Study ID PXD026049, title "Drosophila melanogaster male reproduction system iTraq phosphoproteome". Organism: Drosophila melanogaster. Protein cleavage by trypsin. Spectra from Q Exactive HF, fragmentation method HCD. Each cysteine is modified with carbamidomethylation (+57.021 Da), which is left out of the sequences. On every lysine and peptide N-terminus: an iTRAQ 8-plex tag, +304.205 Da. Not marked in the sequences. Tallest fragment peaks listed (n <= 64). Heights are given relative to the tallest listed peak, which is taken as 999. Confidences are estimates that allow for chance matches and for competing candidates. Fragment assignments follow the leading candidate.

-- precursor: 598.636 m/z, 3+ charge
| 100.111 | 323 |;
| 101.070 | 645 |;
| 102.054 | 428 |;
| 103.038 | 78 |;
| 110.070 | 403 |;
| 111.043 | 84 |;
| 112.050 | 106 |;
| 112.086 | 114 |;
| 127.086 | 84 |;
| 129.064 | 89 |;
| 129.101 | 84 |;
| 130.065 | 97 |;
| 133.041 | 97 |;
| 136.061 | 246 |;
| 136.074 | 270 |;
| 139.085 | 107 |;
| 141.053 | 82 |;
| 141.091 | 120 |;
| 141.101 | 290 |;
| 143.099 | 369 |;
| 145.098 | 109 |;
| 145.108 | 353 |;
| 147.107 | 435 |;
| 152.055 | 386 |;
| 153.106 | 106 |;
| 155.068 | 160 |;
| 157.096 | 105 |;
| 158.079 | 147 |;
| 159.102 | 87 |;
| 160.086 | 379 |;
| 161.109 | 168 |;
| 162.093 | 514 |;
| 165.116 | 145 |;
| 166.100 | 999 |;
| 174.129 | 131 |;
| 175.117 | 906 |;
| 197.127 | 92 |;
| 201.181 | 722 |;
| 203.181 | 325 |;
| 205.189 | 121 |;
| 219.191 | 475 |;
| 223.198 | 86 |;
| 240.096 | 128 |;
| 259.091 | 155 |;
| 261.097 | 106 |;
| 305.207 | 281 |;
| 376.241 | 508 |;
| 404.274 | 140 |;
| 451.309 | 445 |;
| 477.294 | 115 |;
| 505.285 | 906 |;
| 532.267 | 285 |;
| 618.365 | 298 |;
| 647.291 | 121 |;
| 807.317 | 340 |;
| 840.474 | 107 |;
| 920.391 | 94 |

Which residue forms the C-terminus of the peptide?
Arginine [R].

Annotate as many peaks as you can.
175.117 y1 +R; 532.267 y4 +EVE; 647.291 y5 +D; 807.317 y6 +C; 920.391 y7 +L; 376.241 b1 +A; 505.285 b2 +E; 618.365 b3 +I; 477.294 a2; 101.070 imm Q; 102.054 imm E; 112.086 imm R-NH3; 133.041 imm C(cam); 305.207 tag ion

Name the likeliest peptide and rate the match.
AEIQQLCDEVER
Probability: 0.99
Not ruled out: -